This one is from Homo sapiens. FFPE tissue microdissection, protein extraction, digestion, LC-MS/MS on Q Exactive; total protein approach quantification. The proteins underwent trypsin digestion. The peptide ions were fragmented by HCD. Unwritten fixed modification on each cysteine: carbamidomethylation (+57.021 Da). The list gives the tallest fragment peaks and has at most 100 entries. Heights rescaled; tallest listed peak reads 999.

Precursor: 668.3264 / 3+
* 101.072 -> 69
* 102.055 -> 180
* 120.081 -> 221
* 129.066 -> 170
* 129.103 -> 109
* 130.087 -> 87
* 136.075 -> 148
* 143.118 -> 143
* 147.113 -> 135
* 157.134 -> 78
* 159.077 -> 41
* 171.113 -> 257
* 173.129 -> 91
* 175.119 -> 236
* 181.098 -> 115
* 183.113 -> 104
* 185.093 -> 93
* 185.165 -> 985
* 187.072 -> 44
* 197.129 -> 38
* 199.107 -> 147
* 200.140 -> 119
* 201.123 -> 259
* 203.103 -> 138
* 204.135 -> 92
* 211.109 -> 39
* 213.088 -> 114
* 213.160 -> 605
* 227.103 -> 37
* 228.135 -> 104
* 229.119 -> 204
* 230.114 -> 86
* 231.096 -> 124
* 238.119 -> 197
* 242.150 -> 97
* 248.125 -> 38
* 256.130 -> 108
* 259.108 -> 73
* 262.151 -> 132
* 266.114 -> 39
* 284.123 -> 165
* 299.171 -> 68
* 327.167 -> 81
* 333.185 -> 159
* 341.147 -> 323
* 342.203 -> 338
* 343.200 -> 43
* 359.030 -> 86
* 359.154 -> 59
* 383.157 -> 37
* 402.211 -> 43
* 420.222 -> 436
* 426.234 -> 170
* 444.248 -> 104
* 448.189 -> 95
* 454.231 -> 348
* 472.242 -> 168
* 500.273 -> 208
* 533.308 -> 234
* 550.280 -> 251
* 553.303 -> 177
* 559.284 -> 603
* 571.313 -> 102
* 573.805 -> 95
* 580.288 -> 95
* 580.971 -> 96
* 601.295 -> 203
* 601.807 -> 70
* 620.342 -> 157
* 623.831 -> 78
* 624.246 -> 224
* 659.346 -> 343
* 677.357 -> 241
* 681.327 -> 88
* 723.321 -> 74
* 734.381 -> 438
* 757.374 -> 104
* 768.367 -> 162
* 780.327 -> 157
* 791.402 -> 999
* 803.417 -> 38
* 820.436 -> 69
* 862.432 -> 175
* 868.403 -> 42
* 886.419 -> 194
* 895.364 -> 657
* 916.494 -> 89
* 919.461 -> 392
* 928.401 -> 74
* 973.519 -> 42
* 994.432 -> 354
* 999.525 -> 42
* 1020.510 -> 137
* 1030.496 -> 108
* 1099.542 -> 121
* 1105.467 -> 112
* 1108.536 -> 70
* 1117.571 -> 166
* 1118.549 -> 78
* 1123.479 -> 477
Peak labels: {"y1": 175.119, "y2": 262.151, "y3": 333.185, "y4": 420.222, "y5": 533.308, "y6": 620.342, "y7": 677.357, "y8": 734.381, "y9": 791.402, "y10": 862.432, "y11": 919.461, "y12": 1020.510, "y13": 1117.571, "y13++": 559.284, "b2": 231.096, "b4": 359.154, "b5": 472.242, "b6": 571.313, "b8": 757.374, "b9": 886.419, "y4-H2O": 402.211, "y7-H2O": 659.346, "y13-H2O": 1099.542, "y13-H2O++": 550.280, "b2-H2O": 213.088, "b3-H2O": 284.123, "b4-H2O": 341.147, "b5-H2O": 454.231, "b6-H2O": 553.303, "b9-H2O": 868.403, "a1": 102.055, "a2": 203.103, "a5": 444.248, "int(AG-CO)": 101.072, "int(AG)": 129.066, "int(GL-CO)": 143.118, "int(TG)": 159.077, "int(GL)": 171.113, "int(SL-CO)": 173.129, "int(PT-H2O)": 181.098, "int(SL-H2O)": 183.113, "int(LV-CO)": 185.165, "int(EG)": 187.072, "int(PT)": 199.107, "int(SL)": 201.123, "int(VE-H2O)": 211.109, "int(LV)": 213.160, "int(EP)": 227.103, "int(VE)": 229.119, "int(TAG)": 230.114, "int(PTG-H2O)": 238.119, "int(AGL)": 242.150, "int(PTG)": 256.130, "int(PTGA)": 327.167, "int(LVE)": 342.203, "int(TAGL)": 343.200}
Candidate: ETAGLVEGEPTGAGGGSLSASR
Confidence: very high
Could also be: none in contention
Formula: C81H135N25O34
Precursor mass error: -1.5 ppm
Intensity explained: 68%
Backbone bonds with an ion: 18 of 21
Protein: PDZ domain-containing protein GIPC2 (GIPC2, Q8TF65)
Location: 15-36
Protein's organism: Homo sapiens
Measured neutral mass: 2001.957 Da
Stretches of unproven order: E1-T2, A3-G4, E7-G8